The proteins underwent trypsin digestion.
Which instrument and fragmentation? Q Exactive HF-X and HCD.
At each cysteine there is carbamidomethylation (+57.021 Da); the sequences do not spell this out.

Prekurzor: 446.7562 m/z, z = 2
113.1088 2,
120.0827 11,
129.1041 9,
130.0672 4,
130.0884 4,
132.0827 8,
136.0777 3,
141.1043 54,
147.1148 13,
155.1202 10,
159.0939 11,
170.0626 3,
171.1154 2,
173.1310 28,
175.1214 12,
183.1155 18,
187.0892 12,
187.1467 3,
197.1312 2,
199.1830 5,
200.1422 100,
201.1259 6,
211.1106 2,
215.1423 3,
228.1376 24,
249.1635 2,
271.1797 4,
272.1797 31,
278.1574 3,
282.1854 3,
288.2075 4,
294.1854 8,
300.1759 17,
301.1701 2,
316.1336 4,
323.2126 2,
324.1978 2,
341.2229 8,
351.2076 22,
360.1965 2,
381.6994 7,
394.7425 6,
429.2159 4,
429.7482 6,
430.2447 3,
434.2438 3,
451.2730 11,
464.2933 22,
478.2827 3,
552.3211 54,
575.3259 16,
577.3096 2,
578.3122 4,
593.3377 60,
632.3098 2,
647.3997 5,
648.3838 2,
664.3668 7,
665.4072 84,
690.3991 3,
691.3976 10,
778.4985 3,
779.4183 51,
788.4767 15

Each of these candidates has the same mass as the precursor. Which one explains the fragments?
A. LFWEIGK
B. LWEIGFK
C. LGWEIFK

B = LWEIGFK. Tally of matched b and y ions: 2 for A, 8 for B and 4 for C.

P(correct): 99%
Annotated peaks: 147.1148 -> y1 +K, 294.1854 -> y2 +F, 351.2076 -> y3 +G, 464.2933 -> y4 +I, 593.3377 -> y5 +E, 779.4183 -> y6 +W, 300.1759 -> b2 +LW, 429.2159 -> b3 +E, 129.1041 -> y1-H2O, 130.0884 -> y1-NH3, 575.3259 -> y5-H2O, 381.6994 -> y6-NH3 2+, 272.1797 -> a2, 120.0827 -> F immonium, 159.0939 -> W immonium
Likely also present: NLLTYLR, 2+, precursor 446.77. Ions: 175.1214 -> y1, 228.1376 -> b2, 288.2075 -> y2, 341.2229 -> b3, 451.2730 -> y3, 552.3211 -> y4, 665.4072 -> y5, 778.4985 -> y6